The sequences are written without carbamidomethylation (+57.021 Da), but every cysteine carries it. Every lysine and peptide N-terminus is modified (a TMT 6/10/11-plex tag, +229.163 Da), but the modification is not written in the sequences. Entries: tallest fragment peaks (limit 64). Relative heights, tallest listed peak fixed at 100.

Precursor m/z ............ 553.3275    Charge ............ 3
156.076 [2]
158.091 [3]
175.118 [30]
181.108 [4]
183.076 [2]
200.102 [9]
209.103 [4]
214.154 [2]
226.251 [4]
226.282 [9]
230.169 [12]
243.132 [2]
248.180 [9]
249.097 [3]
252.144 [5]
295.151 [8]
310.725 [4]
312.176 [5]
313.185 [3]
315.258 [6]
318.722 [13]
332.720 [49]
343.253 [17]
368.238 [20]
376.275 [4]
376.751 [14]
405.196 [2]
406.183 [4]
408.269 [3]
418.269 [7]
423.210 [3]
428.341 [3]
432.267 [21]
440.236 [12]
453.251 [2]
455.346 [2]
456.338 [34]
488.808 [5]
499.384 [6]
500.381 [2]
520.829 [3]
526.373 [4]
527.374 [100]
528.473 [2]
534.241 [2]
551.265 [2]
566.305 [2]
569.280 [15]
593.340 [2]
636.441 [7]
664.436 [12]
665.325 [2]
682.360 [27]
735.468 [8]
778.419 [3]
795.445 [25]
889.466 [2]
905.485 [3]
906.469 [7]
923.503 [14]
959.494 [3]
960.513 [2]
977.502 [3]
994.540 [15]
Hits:
1) IIAHAQLLEQHR | secure
PTMs: only the fixed ones
Formula: C71[13C]4H125N22[15N]O19
Monoisotopic mass: 1656.9627 Da
Intensity explained: 80%
Bonds covered: 11 of 11
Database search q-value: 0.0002
Protein's organism: Homo sapiens
Measured neutral mass: 1656.961 Da
Order taken from the database: none
Assignments:
y1-17 158.091
y1 175.118
internal-AH-28 181.108
internal-AQ 200.102
internal-AH 209.103
cleaved tag 230.169
internal-LE 243.132
y2-17 295.151
y2 312.176
internal-AQL 313.185
a1 315.258
b4^2+ 332.720
b1 343.253
b5^2+ 368.238
y3-17 423.210
a2 428.341
b6^2+ 432.267
y3 440.236
y7-18^2+ 453.251
b2 456.338
b7^2+ 488.808
b3 527.374
y4-18 551.265
y9^2+ 566.305
y4 569.280
a4 636.441
b4 664.436
y5 682.360
b5 735.468
y6-17 778.419
y6 795.445
y7-18 905.485
y7-17 906.469
y7 923.503
y8 994.540

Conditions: Sample source (organism): Homo sapiens. The sample was digested using trypsin. Mass spectrometer: Orbitrap Fusion. Fragmentation method: HCD.